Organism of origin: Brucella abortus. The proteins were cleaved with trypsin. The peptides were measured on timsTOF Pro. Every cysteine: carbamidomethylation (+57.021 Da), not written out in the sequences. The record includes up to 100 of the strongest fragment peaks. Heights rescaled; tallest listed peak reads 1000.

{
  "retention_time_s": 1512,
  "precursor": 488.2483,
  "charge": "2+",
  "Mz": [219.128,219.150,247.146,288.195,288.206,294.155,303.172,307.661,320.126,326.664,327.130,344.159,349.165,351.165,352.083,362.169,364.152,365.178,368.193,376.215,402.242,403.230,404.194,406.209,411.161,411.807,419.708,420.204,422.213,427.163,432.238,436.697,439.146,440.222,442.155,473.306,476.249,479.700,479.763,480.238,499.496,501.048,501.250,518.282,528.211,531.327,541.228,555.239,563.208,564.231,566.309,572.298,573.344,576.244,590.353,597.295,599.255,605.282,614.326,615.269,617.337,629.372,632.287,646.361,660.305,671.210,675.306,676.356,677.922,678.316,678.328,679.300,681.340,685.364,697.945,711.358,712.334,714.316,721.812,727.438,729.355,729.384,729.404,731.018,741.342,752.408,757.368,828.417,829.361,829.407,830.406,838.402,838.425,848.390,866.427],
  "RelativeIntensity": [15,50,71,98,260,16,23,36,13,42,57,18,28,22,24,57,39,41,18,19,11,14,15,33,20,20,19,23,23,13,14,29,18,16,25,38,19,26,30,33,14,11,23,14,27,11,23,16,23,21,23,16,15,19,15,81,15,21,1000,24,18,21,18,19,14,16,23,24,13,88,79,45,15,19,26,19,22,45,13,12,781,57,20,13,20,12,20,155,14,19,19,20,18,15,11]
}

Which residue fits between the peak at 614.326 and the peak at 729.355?
With a residue mass of 115.027, aspartate (D) matches the gap of 115.029.

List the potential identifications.
* FVDPNDLR (0.99)

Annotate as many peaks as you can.
219.150 -> a2, 247.146 -> b2, 288.206 -> y2, 307.661 -> y5²⁺, 327.130 -> DPN internal, 344.159 -> b3-H2O, 362.169 -> b3, 365.178 -> y6²⁺, 403.230 -> y3, 406.209 -> y7-NH3²⁺, 442.155 -> DPND internal, 597.295 -> y5-NH3, 614.326 -> y5, 712.334 -> y6-NH3, 729.355 -> y6, 828.417 -> y7

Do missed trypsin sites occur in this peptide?
Count: 0.